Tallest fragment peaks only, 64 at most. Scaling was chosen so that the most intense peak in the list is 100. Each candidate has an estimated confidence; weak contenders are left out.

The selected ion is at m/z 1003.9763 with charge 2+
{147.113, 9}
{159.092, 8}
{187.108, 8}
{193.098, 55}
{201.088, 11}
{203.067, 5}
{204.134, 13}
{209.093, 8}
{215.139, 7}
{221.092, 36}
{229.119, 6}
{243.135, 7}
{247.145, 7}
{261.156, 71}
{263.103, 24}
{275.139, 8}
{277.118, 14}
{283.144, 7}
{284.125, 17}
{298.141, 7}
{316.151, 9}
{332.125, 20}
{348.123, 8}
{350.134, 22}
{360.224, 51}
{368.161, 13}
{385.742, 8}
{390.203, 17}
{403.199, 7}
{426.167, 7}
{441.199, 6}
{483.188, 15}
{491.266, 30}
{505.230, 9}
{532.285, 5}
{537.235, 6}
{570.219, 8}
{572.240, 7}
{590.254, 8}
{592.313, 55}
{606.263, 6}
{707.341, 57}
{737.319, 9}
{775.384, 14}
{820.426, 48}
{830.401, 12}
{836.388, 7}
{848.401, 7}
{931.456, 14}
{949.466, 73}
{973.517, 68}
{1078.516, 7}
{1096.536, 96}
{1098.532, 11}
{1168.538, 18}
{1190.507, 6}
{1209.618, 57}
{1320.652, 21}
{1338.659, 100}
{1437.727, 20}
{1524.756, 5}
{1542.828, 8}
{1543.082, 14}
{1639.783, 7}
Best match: GYFDSVELFELDTMVGGK
Conf.: near certain, 99%
Chemical formula: C91H135N19O30S | Error: +1.9 ppm | Bonds covered: 16 of 17 | Observed mass: 2005.938 Da
Marked peaks:
| m/z | ion |
|---|---|
| 147.113 | y1 |
| 204.134 | y2 |
| 261.156 | y3 |
| 360.224 | y4 |
| 491.266 | y5 |
| 592.313 | y6 |
| 707.341 | y7 |
| 820.426 | y8 |
| 949.466 | y9 |
| 1096.536 | y10 |
| 1209.618 | y11 |
| 1338.659 | y12 |
| 1437.727 | y13 |
| 1524.756 | y14 |
| 1639.783 | y15 |
| 221.092 | b2 |
| 368.161 | b3 |
| 483.188 | b4 |
| 570.219 | b5 |
| 187.108 | y2-17 |
| 931.456 | y9-18 |
| 1078.516 | y10-18 |
| 1320.652 | y12-18 |
| 193.098 | a2 |
| 203.067 | internal-DS |
| 215.139 | internal-EL-28 |
| 229.119 | internal-VE |
| 243.135 | internal-EL |
| 263.103 | internal-FD |
| 277.118 | internal-FE |
| 298.141 | internal-SVE-18 |
| 316.151 | internal-SVE |
| 332.125 | internal-FDS-18 |
| 348.123 | internal-DTM |
| 350.134 | internal-FDS |
| 390.203 | internal-ELF |
| 426.167 | internal-YFD |
| 505.230 | internal-FELD |

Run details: Experimental condition: organism: Treponema phagedenis; material: cell pellet. Proteins were proteolysed with trypsin. Acquired on Q Exactive.